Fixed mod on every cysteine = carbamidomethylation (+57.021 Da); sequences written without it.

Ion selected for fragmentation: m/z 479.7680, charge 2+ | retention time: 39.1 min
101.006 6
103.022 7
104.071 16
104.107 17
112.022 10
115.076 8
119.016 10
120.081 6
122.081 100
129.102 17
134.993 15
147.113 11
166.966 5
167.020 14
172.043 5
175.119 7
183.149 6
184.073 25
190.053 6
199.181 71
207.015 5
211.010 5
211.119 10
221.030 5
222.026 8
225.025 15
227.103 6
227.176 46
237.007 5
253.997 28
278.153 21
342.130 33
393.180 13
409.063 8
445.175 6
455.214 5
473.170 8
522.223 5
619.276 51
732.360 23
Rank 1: ILLPEDMK
Confidence: 99%
Alternatives: -
Modifications: none; Theoretical neutral mass: 957.5205 Da; Error: +1.0 ppm; Share of listed intensity explained: 46%; Bonds covered: 6 of 7; Protein: WSC domain-containing protein (BOX15_Mlig001653g2, A0A267G7C1); Position in protein: 196-203; Observed mass: 957.521 Da
Ion assignments:
mz,ion
147.11,y1
278.15,y2
393.18,y3
522.22,y4
619.28,y5
732.36,y6
227.18,b2
129.10,y1-18
199.18,a2
342.13,internal PED
455.21,internal LPED
473.17,internal PEDM

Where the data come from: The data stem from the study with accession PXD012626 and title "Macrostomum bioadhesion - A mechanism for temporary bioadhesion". The sample originates from Macrostomum lignano. Sample conditions: strain: DV1. The digestion used trypsin. Instrument and fragmentation method: Q Exactive, HCD.